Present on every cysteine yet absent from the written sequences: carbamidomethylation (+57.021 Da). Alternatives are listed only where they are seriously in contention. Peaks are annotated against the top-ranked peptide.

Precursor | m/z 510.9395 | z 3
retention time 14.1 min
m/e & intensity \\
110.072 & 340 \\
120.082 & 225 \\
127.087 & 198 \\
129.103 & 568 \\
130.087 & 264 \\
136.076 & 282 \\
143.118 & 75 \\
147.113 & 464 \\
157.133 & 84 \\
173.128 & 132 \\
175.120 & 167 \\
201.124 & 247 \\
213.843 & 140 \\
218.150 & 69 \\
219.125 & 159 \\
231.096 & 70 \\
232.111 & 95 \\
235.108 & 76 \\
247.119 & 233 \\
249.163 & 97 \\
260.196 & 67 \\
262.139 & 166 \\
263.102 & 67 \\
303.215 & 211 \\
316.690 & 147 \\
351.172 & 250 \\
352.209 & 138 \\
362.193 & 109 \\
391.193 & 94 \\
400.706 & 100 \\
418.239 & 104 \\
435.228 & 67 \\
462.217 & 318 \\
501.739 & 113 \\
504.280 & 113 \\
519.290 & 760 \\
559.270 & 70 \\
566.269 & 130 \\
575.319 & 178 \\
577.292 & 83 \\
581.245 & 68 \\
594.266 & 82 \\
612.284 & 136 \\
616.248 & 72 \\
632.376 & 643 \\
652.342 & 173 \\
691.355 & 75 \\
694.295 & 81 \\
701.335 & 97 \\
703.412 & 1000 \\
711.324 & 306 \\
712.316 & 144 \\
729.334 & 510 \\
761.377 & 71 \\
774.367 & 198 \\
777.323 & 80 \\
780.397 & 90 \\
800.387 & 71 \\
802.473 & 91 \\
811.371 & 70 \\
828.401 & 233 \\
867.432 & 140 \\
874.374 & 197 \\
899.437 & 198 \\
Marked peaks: 147.113 y1 +K; 303.215 y2 +R; 418.239 y3 +D; 519.290 y4 +T; 632.376 y5 +L; 316.690 y5++; 703.412 y6 +A; 352.209 y6++; 802.473 y7 +V; 652.342 y12++; 435.228 y12+++; 566.269 b6; 729.334 b7 +Y; 828.401 b8 +V; 899.437 b9 +A; 129.103 y1-H2O; 130.087 y1-NH3; 711.324 b7-H2O; 811.371 b8-NH3; 701.335 a7; 110.072 immonium H; 136.076 immonium Y
Proposed peptides:
  LNHGGSYVALTDRK: very high, 99%
Modified residues: none
Chemical formula: C66H107N21O21
Monoisotopic mass: 1529.7950 Da
Error: +1.1 ppm
Explained intensity: 56%
Bonds covered: 9 of 13
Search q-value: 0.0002
Organism: Danio rerio
Order taken from the database: L1-N2, H3-S6

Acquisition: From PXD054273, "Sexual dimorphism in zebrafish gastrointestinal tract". Source organism: Danio rerio. Recorded for this sample: material: gastrointestinal tract. Proteolysis was carried out with trypsin. Data were collected with HCD fragmentation on Q Exactive HF.